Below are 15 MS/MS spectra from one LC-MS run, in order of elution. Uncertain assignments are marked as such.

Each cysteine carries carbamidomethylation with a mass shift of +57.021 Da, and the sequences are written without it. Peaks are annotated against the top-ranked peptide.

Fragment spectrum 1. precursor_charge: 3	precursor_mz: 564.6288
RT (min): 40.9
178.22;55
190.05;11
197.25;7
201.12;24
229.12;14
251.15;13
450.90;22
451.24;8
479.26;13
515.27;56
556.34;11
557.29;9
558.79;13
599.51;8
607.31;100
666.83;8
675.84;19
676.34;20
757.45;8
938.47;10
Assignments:
| m/z | ion |
|---|---|
| 515.27 | y7 2+ |
| 558.79 | y8 2+ |
| 607.31 | y9 2+ |
| 675.84 | y10 2+ |
| 450.90 | y10 3+ |
| 229.12 | b2 |
| 479.26 | b4 |
| 201.12 | a2 |
| 251.15 | int LH |
| 676.34 | y10 2+ M+1 |
What it could be:
1) DLLHPSPEEEK[+114.0429]RK - 0.60
2) DLLHPSPEEEKRK[+114.0429] - 0.30
Localization is not certain.

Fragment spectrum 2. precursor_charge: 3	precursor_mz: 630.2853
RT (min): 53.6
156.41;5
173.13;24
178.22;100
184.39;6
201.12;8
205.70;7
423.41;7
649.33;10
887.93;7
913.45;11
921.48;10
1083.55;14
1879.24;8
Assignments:
| m/z | ion |
|---|---|
| 649.33 | y4 |
| 913.45 | y6 |
| 1083.55 | y8 |
| 201.12 | b2 |
| 173.13 | a2 |
What it could be:
1) SLDDSQCGITYK[+114.0429]MEK - 0.85
Modifications: a diglycine remnant of ubiquitin on K12
Error: -0.1 ppm

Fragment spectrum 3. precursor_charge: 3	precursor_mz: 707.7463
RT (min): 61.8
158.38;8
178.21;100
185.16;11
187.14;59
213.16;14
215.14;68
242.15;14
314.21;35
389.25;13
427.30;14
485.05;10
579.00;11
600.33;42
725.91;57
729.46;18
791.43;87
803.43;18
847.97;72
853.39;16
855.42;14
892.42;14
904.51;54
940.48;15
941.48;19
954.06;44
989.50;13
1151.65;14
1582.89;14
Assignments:
| m/z | ion |
|---|---|
| 389.25 | y3 |
| 729.46 | y7 |
| 1151.65 | y11 |
| 725.91 | y13 2+ |
| 791.43 | y14 2+ |
| 847.97 | y15 2+ |
| 904.51 | y16 2+ |
| 954.06 | y17 2+ |
| 215.14 | b2 |
| 314.21 | b3 |
| 427.30 | b4 |
| 187.14 | a2 |
| 185.16 | int LV-CO |
| 213.16 | int LV |
What it could be:
1) TLVLLMGK[+114.0429]EGVHGGLINKK - 0.90
Modifications: a diglycine remnant of ubiquitin on K8
Error: +1.5 ppm

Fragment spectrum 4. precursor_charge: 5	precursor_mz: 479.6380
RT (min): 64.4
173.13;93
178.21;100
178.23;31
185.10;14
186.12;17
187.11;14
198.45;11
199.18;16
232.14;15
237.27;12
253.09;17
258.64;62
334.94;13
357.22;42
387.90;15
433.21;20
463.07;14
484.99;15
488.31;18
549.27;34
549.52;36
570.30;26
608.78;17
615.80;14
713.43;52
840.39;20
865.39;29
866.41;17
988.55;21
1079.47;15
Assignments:
| m/z | ion |
|---|---|
| 232.14 | y2 |
| 185.10 | y3 2+ |
| 258.64 | y4 2+ |
| 865.39 | y7 |
| 433.21 | y7 2+ |
| 1079.47 | y9 |
| 608.78 | y10 2+ |
| 173.13 | a2 |
What it could be:
1) SIAADHK[+114.0429]DLIHDVSFDFHGR - 0.90
Modifications: a diglycine remnant of ubiquitin on K7
Error: +1.0 ppm

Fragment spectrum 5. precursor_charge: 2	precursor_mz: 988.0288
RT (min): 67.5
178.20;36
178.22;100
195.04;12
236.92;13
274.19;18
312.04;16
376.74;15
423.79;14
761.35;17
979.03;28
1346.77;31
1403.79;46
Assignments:
| m/z | ion |
|---|---|
| 1346.77 | y10 |
| 1403.79 | y11 |
| 979.03 | parent-H2O 2+ |
What it could be:
1) QTGEGVGPQEYTLLK[+114.0429]LK - 0.50
2) QTGEGVGPQEYTLLKLK[+114.0429] - 0.05
Localization is not certain.

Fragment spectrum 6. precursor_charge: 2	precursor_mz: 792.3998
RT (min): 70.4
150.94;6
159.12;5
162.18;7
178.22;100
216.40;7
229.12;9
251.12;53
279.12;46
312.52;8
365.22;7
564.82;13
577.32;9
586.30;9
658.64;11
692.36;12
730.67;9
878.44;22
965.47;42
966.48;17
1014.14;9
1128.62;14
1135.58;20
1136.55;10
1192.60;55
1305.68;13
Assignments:
| m/z | ion |
|---|---|
| 692.36 | y5 |
| 878.44 | y6 |
| 965.47 | y7 |
| 1135.58 | y9 |
| 1192.60 | y10 |
| 1305.68 | y11 |
| 279.12 | b2 |
| 251.12 | a2 |
What it could be:
1) MFIGGLSWDTSK[+114.0429]K - 0.90
2) MFIGGLSWDTSKK[+114.0429] - 0.10
Localization is not certain.
Modifications: a diglycine remnant of ubiquitin on K12
Error: +2.3 ppm

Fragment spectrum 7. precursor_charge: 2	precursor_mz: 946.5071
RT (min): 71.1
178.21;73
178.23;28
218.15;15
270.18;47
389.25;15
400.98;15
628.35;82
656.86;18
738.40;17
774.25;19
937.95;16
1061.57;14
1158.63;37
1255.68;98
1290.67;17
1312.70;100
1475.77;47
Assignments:
| m/z | ion |
|---|---|
| 218.15 | y2 |
| 1061.57 | y9 |
| 1158.63 | y10 |
| 1255.68 | y11 |
| 628.35 | y11 2+ |
| 1312.70 | y12 |
| 656.86 | y12 2+ |
| 1475.77 | y13 |
| 270.18 | b3 |
What it could be:
1) GVLFYGPPGCGK[+114.0429]TLLAK - 0.85
Modifications: a diglycine remnant of ubiquitin on K12
Error: -1.6 ppm

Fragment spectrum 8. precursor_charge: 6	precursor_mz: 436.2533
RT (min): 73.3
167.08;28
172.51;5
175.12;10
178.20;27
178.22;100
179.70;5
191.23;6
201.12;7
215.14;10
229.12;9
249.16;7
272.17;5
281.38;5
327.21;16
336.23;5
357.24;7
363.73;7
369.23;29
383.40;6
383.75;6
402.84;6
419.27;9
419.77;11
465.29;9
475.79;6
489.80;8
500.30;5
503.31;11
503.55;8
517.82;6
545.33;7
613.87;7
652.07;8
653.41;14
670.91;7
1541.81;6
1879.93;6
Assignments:
| m/z | ion |
|---|---|
| 175.12 | y1 |
| 272.17 | y2 |
| 369.23 | y3 |
| 249.16 | y4 2+ |
| 653.41 | y6 |
| 327.21 | y6 2+ |
| 383.75 | y7 2+ |
| 419.27 | y8 2+ |
| 613.87 | y10 2+ |
| 503.31 | y13 3+ |
What it could be:
1) EMVELPLRHPALFK[+114.0429]AIGVKPPR - 0.90
Modifications: a diglycine remnant of ubiquitin on K14
Error: -0.9 ppm

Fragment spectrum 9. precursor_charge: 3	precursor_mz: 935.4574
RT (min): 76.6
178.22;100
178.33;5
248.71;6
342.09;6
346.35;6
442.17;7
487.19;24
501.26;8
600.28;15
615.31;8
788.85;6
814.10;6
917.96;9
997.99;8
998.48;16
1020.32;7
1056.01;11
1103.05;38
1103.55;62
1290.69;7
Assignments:
| m/z | ion |
|---|---|
| 501.26 | y4 |
| 615.31 | y5 |
| 917.96 | y15 2+ |
| 997.99 | y16 2+ |
| 1103.05 | y18 2+ |
| 487.19 | b5 |
| 600.28 | b6 |
| 998.48 | y16 2+ M+1 |
| 1103.55 | y18 2+ M+1 |
What it could be:
1) [-17.0265]-QGFGNLPICMAK[+114.0429]THLSLSHNPEQK - 0.85
Modifications: cyclisation to pyroglutamate on the N-terminus and a diglycine remnant of ubiquitin on K12
Error: -1.1 ppm

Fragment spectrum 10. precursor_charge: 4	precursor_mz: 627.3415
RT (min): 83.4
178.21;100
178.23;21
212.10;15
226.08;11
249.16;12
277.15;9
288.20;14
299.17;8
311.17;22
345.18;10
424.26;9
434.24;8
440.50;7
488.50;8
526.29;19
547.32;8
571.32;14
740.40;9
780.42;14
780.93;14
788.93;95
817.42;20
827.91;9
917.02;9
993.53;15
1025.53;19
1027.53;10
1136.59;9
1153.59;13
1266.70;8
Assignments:
| m/z | ion |
|---|---|
| 1025.53 | y8 |
| 1153.59 | y9 |
| 740.40 | y12 2+ |
| 788.93 | y13 2+ |
| 526.29 | y13 3+ |
| 277.15 | b2 |
| 817.42 | b7 |
| 780.42 | y13-NH3 2+ |
| 249.16 | a2 |
| 212.10 | int PN |
| 299.17 | int QGI |
| 311.17 | int PNV |
| 424.26 | int LPNV |
What it could be:
1) LYQGINQLPNVIQALEK[+114.0429]HEGK - 0.90
Modifications: a diglycine remnant of ubiquitin on K17
Error: +1.2 ppm

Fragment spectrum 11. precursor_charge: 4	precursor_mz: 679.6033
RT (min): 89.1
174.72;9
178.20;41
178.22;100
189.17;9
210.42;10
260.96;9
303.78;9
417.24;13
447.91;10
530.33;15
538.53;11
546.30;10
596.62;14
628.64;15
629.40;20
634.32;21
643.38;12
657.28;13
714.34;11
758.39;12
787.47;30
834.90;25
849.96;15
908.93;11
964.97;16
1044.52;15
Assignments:
| m/z | ion |
|---|---|
| 417.24 | y4 |
| 530.33 | y5 |
| 629.40 | y6 |
| 787.47 | y8 |
| 546.30 | b4 |
| 758.39 | b6 |
| 657.28 | b10 2+ |
| 834.90 | b12 2+ |
| 964.97 | b14 2+ |
What it could be:
1) RFEIPDEEHCLK[+114.0429]FLSAVLAAQK - 0.90
Modifications: a diglycine remnant of ubiquitin on K12
Error: -0.3 ppm

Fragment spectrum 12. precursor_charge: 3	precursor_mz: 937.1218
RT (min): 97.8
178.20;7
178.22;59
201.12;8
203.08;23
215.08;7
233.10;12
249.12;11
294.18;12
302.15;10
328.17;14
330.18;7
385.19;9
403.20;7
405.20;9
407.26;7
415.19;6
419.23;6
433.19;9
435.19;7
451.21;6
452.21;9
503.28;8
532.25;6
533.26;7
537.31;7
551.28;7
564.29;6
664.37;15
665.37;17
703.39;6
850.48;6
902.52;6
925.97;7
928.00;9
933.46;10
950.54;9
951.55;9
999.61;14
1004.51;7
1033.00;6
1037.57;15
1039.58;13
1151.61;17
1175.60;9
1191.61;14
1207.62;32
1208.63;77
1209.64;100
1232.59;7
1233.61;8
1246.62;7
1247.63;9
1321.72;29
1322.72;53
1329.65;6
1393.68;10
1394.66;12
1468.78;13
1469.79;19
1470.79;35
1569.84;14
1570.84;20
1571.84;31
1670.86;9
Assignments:
| m/z | ion |
|---|---|
| 503.28 | y5 |
| 703.39 | y7 |
| 933.46 | y9 |
| 1175.60 | y10 |
| 1246.62 | y11 |
| 1393.68 | y12 |
| 1232.59 | y22 2+ |
| 233.10 | b2 |
| 532.25 | b5 |
| 1670.86 | y15-CH4SO |
| 215.08 | b2-H2O |
| 328.17 | b3-H2O |
| 1247.63 | y11 M+1 |
What it could be:
1) MTLADDVTLDDLIM[+15.9949]AK[+114.0429]DDLSGADIK - 0.50
2) MTLADDVTLDDLIM[+15.9949]AKDDLSGADIK[+114.0429] - 0.35
Localization is not certain.

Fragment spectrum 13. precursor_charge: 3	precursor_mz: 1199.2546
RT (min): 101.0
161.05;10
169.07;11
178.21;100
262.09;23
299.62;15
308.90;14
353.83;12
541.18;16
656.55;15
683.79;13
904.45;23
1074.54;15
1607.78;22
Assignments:
| m/z | ion |
|---|---|
| 904.45 | y7 |
| 1607.78 | y14 |
| 1074.54 | y31 3+ |
| 262.09 | b2 |
What it could be:
1) NM[+15.9949]ITGTSQADCAVLIVAAGVGEFEAGISK[+114.0429]NGQTR - 0.60

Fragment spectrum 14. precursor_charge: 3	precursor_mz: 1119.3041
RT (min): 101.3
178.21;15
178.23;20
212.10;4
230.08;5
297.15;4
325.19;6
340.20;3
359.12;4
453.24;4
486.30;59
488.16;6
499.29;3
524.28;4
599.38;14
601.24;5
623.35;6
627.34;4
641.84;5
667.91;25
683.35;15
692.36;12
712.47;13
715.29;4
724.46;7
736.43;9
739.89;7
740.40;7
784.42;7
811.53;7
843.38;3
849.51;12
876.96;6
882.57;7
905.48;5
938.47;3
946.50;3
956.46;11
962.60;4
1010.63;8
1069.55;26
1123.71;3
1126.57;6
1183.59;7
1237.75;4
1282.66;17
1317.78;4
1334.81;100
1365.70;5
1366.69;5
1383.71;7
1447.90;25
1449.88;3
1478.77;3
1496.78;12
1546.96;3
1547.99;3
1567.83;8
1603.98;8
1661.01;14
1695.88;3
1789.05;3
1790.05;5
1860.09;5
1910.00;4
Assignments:
| m/z | ion |
|---|---|
| 486.30 | y3 |
| 599.38 | y4 |
| 712.47 | y5 |
| 811.53 | y6 |
| 882.57 | y7 |
| 1010.63 | y8 |
| 1123.71 | y9 |
| 1237.75 | y10 |
| 1334.81 | y11 |
| 667.91 | y11 2+ |
| 1447.90 | y12 |
| 724.46 | y12 2+ |
| 1546.96 | y13 |
| 1603.98 | y14 |
| 1661.01 | y15 |
| 1789.05 | y16 |
| 1860.09 | y17 |
| 230.08 | b2 |
| 359.12 | b3 |
| 488.16 | b4 |
| 601.24 | b5 |
| 715.29 | b6 |
| 843.38 | b7 |
| 956.46 | b8 |
| 1069.55 | b9 |
| 1126.57 | b10 |
| 1183.59 | b11 |
| 1282.66 | b12 |
| 641.84 | b12 2+ |
| 1383.71 | b13 |
| 692.36 | b13 2+ |
| 1496.78 | b14 |
| 1567.83 | b15 |
| 784.42 | b15 2+ |
| 1695.88 | b16 |
| 876.96 | b17 2+ |
| 905.48 | b18 2+ |
| 1317.78 | y11-NH3 |
| 938.47 | b8-H2O |
| 1365.70 | b13-H2O |
| 1366.69 | b13-NH3 |
| 683.35 | b13-H2O 2+ |
| 1478.77 | b14-H2O |
| 739.89 | b14-H2O 2+ |
| 946.50 | b19-NH3 2+ |
| 212.10 | int PN |
| 325.19 | int LPN |
| 340.20 | int PK[+114.0429] |
| 453.24 | int PNIQ |
| 524.28 | int PNIQA |
| 623.35 | int PNIQAV |
| 1790.05 | y16 M+1 |
What it could be:
1) NDEELNKLLGGVTIAQGGVLPNIQAVLLPK[+114.0429]K - 0.99
Modifications: a diglycine remnant of ubiquitin on K30
Error: +0.9 ppm

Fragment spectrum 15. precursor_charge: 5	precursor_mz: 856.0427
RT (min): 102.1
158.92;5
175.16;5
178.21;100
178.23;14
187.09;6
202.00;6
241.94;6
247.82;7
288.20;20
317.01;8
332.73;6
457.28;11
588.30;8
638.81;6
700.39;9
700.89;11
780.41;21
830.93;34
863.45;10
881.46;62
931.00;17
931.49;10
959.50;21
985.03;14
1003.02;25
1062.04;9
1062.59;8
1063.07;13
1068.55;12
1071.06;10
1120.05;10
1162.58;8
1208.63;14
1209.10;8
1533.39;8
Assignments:
| m/z | ion |
|---|---|
| 288.20 | y2 |
| 588.30 | y5 |
| 700.39 | y12 2+ |
| 780.41 | y13 2+ |
| 830.93 | y14 2+ |
| 881.46 | y15 2+ |
| 931.00 | y16 2+ |
| 959.50 | y17 2+ |
| 1003.02 | y18 2+ |
| 1068.55 | y19 2+ |
| 457.28 | b3 |
| 985.03 | b17 2+ |
| 1071.06 | b19 2+ |
| 1208.63 | b22 2+ |
| 1062.04 | b19-H2O 2+ |
| 700.89 | y12 2+ M+1 |
What it could be:
1) TLK[+114.0429]LTTPTYGDLNHLVSATMSGVTTCLRFPGQLNADLR - 0.90
Modifications: a diglycine remnant of ubiquitin on K3
Error: -0.2 ppm

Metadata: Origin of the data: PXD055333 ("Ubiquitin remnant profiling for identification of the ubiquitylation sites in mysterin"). Source species: Homo sapiens. Recorded for this sample: strain: HEK293T; material: cells; genotype: mysterin RING finger mutant (H4014N) overexpression; extract: K-ε-GG ubiquitin remnant peptide enrichment. The proteins were cleaved with trypsin. Acquisition: HCD on Orbitrap Fusion Lumos.